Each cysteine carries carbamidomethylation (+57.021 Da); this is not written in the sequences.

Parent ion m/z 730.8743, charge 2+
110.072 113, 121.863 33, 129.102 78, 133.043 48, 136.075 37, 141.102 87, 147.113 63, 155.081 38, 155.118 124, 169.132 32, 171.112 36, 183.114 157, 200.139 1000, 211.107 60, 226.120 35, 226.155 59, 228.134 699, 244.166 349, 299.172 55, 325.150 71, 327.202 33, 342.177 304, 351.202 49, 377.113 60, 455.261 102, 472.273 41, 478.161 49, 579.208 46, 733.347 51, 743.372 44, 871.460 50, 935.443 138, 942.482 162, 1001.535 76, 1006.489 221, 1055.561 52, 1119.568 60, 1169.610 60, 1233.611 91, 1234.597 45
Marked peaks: [(147.113, "y1"), (244.166, "y2"), (472.273, "y4"), (733.347, "y6"), (935.443, "y8"), (1006.489, "y9"), (1119.568, "y10"), (1233.611, "y11"), (228.134, "b2"), (342.177, "b3"), (455.261, "b4"), (129.102, "y1-18"), (226.155, "y2-18"), (942.482, "y9-64"), (1169.610, "y11-64"), (211.107, "b2-17"), (325.150, "b3-17"), (200.139, "a2"), (299.172, "internal NLA"), (377.113, "internal NM(ox)D"), (478.161, "internal TNM(ox)D")]
Matches:
* NINLATTNM(ox)DIPK	0.99
Calculated mass: 1459.7341 Da; Precursor mass error: -0.0 ppm; Matched intensity: 77%; Cleavages seen: 8 of 12; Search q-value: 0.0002; Order taken from the database: N1-I2, N8-M9, D10-I11

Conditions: Digestion protease: trypsin. Fragmentation: HCD; instrument: Q Exactive HF.